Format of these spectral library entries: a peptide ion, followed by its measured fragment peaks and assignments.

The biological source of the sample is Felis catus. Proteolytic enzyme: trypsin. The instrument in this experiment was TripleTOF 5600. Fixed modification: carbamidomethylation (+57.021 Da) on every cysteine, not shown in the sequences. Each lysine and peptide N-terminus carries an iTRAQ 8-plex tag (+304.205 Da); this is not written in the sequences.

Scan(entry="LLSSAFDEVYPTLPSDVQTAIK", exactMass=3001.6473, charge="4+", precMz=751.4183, peakList={136.076: (44, "Imm-Y"), 139.088: 11, 141.096: 11, 143.099: 8, 143.107: 9, 145.103: 15, 149.117: 8, 159.093: 11, 175.118: 11, 181.098: (26, "int. PT-18"), 199.108: (13, "int. PT"), 201.184: 29, 203.186: 15, 205.192: 14, 219.195: 27, 221.195: 12, 223.201: 13, 229.118: (9, "int. EV"), 245.078: (23, "int. DE"), 282.108: (8, "int. PSD-18"), 294.183: 13, 300.120: (31, "int. PSD"), 305.208: 17, 371.192: 10, 399.187: (13, "int. PSDV"), 418.277: 10, 418.295: (49, "b1"), 420.237: 8, 451.317: (100, "y1"), 452.311: 9, 491.281: 14, 531.378: (37, "b2"), 564.402: (48, "y2"), 565.385: 8, 604.356: 15, 605.307: 8, 605.343: 9, 611.306: 10, 618.403: (13, "b3"), 635.432: (21, "y3"), 687.432: (17, "b4-18"), 694.407: 10, 705.439: (13, "b4"), 710.374: 8, 736.494: (18, "y4"), 758.473: (10, "b5-18"), 776.456: 17, 776.487: (30, "b5"), 832.470: 10, 923.533: (12, "b6"), 961.467: 10, 961.516: 20, 1038.576: (37, "b7"), 1038.616: 14, 1039.557: 8, 1167.568: 29, 1167.598: 27, 1167.617: (27, "b8"), 1167.650: 37, 1262.709: (8, "y9"), 1262.754: 10, 1266.639: 9, 1266.678: (23, "b9"), 1266.720: 12})
Posterior probability: 99%

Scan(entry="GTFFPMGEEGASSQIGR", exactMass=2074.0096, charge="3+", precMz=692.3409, peakList={136.076: 13, 143.106: 16, 145.098: 8, 145.111: 9, 147.110: 8, 153.103: 15, 158.092: (11, "y1-17"), 175.119: (34, "y1"), 186.095: 12, 187.072: (14, "int. GE"), 187.098: 15, 201.106: (20, "int. PM-28"), 201.184: 20, 203.187: 9, 205.191: 11, 215.117: (7, "y2-17"), 216.100: (9, "int. SQ"), 219.192: 11, 221.193: 7, 229.101: (14, "int. PM"), 232.141: (19, "y2"), 257.133: 9, 258.137: 12, 286.120: (19, "int. PMG"), 305.212: (10, "intact tag"), 345.231: (11, "y3"), 362.236: (19, "b1"), 415.163: (12, "int. PMGE"), 418.294: 10, 419.247: 9, 433.263: 9, 445.267: (26, "b2-18"), 451.305: 9, 463.262: 11, 463.278: (24, "b2"), 463.297: 11, 560.308: (16, "y5"), 566.319: 10, 582.353: (32, "a3"), 592.327: 20, 610.349: (96, "b3"), 647.340: (32, "y6"), 647.368: 11, 682.373: 7, 703.357: 12, 718.387: (13, "y7"), 729.417: 40, 757.413: (100, "b4"), 757.438: 17, 758.395: 14, 775.381: 41, 775.413: (52, "y8"), 815.399: 10, 864.516: 7, 881.526: 9, 886.427: (9, "y9-18"), 904.432: 23, 904.465: (14, "y9"), 985.487: 8, 1090.515: (27, "y11"), 1090.547: 10, 1221.559: (13, "y12"), 1318.607: (10, "y13"), 1383.710: 12})
Posterior probability: 99%

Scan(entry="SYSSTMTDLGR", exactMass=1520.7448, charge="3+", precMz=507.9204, peakList={104.053: (14, "Imm-M"), 112.087: (9, "Imm-R-17"), 129.065: 5, 136.076: (67, "Imm-Y"), 141.094: 5, 143.114: 6, 145.099: 7, 145.109: 7, 147.111: 6, 157.098: 10, 158.092: (26, "y1-17"), 171.076: 8, 175.119: (44, "y1"), 201.123: 7, 201.183: 11, 203.184: 5, 205.101: (10, "int. TM-28"), 215.115: (20, "y2-17"), 217.086: 7, 219.195: 6, 232.140: (14, "y2"), 233.093: (8, "int. TM"), 240.096: 6, 255.148: 6, 256.109: 6, 272.169: 37, 305.207: 6, 305.209: 12, 328.194: (8, "y3-17"), 328.207: 7, 330.111: (5, "int. MTD-18"), 345.224: (100, "y3"), 346.239: 7, 348.121: (5, "int. MTD"), 362.233: 7, 374.232: 73, 376.248: 16, 392.242: (69, "b1"), 419.253: 37, 443.226: (6, "y4-17"), 460.251: (25, "y4"), 475.315: 7, 527.312: (16, "a2"), 537.293: (15, "b2-18"), 550.292: 11, 555.299: (28, "b2"), 555.320: 7, 561.271: 9, 561.302: (65, "y5"), 562.321: 5, 624.327: (21, "b3-18"), 642.329: 11, 642.349: (11, "b3"), 692.325: 15, 692.346: (16, "y6"), 693.349: 19, 711.333: 5, 711.366: (17, "b4-18"), 712.345: 5, 729.372: (6, "b4"), 793.391: (11, "y7"), 812.409: (9, "b5-18"), 830.409: (5, "b5"), 880.424: (6, "y8")})
Posterior probability: 99%